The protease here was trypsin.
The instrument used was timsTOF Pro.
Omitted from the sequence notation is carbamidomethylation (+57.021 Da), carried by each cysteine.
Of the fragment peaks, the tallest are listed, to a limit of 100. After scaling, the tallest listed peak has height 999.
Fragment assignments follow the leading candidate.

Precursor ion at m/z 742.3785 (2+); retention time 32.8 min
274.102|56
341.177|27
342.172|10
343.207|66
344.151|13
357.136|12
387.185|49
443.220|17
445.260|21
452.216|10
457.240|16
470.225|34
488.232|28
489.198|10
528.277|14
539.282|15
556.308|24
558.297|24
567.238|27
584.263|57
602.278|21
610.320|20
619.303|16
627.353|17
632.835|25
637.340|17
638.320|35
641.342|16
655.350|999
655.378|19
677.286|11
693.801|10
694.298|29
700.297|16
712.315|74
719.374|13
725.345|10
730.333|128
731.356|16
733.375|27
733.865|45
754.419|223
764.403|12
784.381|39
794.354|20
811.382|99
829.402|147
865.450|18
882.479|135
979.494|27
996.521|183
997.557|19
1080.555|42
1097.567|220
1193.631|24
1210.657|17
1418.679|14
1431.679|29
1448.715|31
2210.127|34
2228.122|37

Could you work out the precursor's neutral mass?
The neutral mass is 1482.742 Da, from (m/z − 1.00728) × 2.

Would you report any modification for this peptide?
Negative.

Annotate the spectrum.
274.102 b3
343.207 y3
387.185 b4
457.240 internal LTNQ
470.225 b5-H2O
488.232 b5
558.297 y5
584.263 b6-H2O
602.278 b6
632.835 y12-NH3(2+)
637.340 y6-H2O
638.320 y6-NH3
641.342 y12(2+)
655.350 y6
712.315 b7-H2O
730.333 b7
733.375 parent-H2O(2+)
733.865 parent-NH3(2+)
754.419 y7
811.382 b8-H2O
829.402 b8
865.450 y8-NH3
882.479 y8
979.494 y9-NH3
996.521 y9
1080.555 y10-NH3
1097.567 y10
1193.631 y11-NH3
1210.657 y11

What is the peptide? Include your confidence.
1. SDALTNQVPNTPAR (prob. 99%)

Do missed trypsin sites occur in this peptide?
Missed cleavages: none.

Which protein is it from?
Complement C3 (LOC115208541, A0A674BNZ7, Salmo trutta), residues 954 to 967.

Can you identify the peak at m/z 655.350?
The ion y6 accounts for m/z 655.350: the last 6 residues (PNTPAR), charge 1+.